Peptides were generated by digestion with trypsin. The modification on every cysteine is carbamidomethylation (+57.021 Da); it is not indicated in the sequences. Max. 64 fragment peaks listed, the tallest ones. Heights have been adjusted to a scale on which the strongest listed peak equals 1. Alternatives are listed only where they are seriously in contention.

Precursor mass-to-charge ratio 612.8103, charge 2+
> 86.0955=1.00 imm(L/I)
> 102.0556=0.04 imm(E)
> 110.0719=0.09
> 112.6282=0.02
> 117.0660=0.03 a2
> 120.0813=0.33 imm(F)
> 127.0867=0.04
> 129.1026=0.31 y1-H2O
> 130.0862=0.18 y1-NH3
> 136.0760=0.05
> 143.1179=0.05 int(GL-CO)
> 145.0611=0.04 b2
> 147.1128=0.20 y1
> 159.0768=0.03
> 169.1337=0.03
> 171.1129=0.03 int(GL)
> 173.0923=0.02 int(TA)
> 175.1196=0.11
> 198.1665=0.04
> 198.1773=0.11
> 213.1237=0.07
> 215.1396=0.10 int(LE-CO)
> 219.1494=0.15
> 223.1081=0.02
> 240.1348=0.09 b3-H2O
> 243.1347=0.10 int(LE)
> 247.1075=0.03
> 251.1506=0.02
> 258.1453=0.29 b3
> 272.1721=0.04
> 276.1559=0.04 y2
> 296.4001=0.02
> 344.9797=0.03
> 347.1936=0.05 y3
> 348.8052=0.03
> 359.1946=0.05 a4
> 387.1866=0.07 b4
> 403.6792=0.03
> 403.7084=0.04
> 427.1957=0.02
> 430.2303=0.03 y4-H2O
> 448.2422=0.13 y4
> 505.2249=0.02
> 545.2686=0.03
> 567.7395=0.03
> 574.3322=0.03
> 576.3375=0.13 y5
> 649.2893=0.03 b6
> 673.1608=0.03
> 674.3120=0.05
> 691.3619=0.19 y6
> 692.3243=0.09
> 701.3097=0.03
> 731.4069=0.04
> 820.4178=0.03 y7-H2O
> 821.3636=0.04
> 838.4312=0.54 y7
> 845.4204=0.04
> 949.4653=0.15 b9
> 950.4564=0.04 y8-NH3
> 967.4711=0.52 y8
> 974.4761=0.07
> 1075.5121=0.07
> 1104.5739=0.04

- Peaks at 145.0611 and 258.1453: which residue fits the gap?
  A difference of 113.0842 is observed; it matches leucine or isoleucine (L/I), residue mass 113.0841.

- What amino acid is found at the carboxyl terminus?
  Lysine, symbol K.

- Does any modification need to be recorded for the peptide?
  No, there is none to report.

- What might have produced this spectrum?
  SGLEFDKTAEK (99%)

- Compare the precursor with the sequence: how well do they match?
  +2.2 ppm, based on a calculated m/z of 612.8090.

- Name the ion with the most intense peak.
  mz=86.0955; ion=imm(L/I); description=the immonium ion of leucine or isoleucine

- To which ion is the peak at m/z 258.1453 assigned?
  Ion: b3. m/z: 258.1453. Corresponds to the first 3 residues (SGL), charge 1+.

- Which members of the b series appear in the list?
  b2, b3, b4, b6 and b9.